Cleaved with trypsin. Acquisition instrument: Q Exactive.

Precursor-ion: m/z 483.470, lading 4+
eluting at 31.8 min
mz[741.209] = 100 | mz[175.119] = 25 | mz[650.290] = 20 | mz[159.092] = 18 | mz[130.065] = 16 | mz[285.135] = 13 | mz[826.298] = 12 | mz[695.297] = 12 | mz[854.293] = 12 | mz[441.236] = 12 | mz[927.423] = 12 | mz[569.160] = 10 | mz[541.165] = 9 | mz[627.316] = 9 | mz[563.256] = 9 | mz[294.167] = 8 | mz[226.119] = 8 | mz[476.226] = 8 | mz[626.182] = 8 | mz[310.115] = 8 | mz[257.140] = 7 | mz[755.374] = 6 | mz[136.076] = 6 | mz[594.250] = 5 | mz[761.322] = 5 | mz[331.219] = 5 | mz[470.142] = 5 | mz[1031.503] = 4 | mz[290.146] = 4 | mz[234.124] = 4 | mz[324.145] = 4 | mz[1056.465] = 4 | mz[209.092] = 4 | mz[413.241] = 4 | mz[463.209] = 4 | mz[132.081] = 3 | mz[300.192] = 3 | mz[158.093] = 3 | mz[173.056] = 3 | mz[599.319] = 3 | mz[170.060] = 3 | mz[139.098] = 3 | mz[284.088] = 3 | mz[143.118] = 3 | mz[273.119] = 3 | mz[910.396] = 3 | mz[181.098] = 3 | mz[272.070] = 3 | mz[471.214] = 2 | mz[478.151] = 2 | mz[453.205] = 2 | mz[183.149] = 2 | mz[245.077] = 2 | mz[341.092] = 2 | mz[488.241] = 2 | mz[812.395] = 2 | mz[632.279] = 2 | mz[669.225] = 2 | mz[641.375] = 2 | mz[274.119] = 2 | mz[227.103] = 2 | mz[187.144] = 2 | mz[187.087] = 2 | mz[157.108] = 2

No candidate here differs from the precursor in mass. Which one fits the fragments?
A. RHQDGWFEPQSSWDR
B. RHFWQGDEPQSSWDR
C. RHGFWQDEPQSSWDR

B. Per candidate, the matched b and y ions number 8 for A, 12 for B and 9 for C.

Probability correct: 99%
Explained peaks:
175.119 y1
290.146 y2
476.226 y3
563.256 y4
650.290 y5
294.167 b2
441.236 b3
627.316 b4
755.374 b5
812.395 b6
927.423 b7
1056.465 b8
157.108 y1-H2O
158.093 y1-NH3
273.119 y2-NH3
632.279 y5-H2O
761.322 y6-NH3
910.396 b7-NH3
413.241 a3
599.319 a4
471.214 int HFW
159.092 Imm-W